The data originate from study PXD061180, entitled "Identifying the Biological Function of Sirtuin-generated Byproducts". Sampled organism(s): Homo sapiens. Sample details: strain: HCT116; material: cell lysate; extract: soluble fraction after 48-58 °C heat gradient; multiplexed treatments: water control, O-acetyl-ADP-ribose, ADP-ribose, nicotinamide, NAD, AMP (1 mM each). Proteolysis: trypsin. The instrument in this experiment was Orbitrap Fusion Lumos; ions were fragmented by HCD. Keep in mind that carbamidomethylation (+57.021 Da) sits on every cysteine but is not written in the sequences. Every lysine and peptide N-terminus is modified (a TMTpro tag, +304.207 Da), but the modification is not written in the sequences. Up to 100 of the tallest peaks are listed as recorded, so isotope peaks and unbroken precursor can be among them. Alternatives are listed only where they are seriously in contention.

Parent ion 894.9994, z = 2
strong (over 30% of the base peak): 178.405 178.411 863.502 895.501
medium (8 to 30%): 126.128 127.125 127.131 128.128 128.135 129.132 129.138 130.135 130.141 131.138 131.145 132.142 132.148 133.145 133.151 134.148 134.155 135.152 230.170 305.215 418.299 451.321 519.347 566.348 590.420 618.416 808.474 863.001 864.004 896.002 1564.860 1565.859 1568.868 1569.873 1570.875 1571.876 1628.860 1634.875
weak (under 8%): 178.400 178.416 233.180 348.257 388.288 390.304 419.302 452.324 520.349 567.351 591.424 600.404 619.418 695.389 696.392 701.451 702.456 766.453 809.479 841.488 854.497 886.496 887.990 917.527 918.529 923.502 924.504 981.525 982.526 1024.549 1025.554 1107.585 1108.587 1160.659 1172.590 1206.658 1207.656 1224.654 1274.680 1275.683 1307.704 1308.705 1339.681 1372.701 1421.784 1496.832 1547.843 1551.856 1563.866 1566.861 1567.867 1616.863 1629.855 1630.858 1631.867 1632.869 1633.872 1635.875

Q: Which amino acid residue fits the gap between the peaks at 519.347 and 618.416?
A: The spacing comes out at 99.069. That corresponds to valine (V), residue mass 99.068.

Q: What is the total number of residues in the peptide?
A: Number of residues: 10.

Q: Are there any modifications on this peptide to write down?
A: Yes, the peptide is modified: oxidation on M4.

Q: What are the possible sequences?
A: LTVM[+15.9949]TDLEDK - firm, 99%

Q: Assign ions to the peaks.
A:
reporter: 128.135
reporter: 129.132
reporter: 131.138
b(1): 418.299
reporter: 127.131
reporter: 128.128
reporter: 131.145
reporter: 133.145
reporter: 129.138
reporter: 132.148
y(1): 451.321
reporter: 133.151
reporter: 130.141
reporter: 127.125
reporter: 130.135
reporter: 132.142
reporter: 134.155
reporter: 134.148
reporter: 126.128
reporter: 135.152
b(3): 618.416
b(2): 519.347
a(3): 590.420
p-CH4SO++: 863.001
y(4): 808.474
cleaved tag: 305.215
y(2): 566.348
b(9)-CH4SO 13C: 1275.683
y(7)-CH4SO 13C: 1108.587
b(6)-CH4SO: 917.527
a(1): 390.304
b(6)-CH4SO 13C: 918.529
y(7)-CH4SO: 1107.585
b(9)-CH4SO: 1274.680
b(3) 13C: 619.418
b(1) 13C: 419.302
y(4) 13C: 809.479
a(3) 13C: 591.424
y(6) 13C: 1025.554
y(3): 695.389
y(6): 1024.549
b(6): 981.525
b(4)-CH4SO: 701.451
b(6) 13C: 982.526
y(1) 13C: 452.324
y(5): 923.502
b(2) 13C: 520.349
y(9)-CH4SO: 1307.704
y(2) 13C: 567.351
y(3) 13C: 696.392
b(3)-H2O: 600.404
b(4)-CH4SO 13C: 702.456
y(8)-CH4SO: 1206.658

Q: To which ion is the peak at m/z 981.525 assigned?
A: The peak at m/z 981.525 is the ion b(6), which here means the first 6 residues (LTVMTD), charge 1+.

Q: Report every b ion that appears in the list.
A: b1, b2, b3 and b6.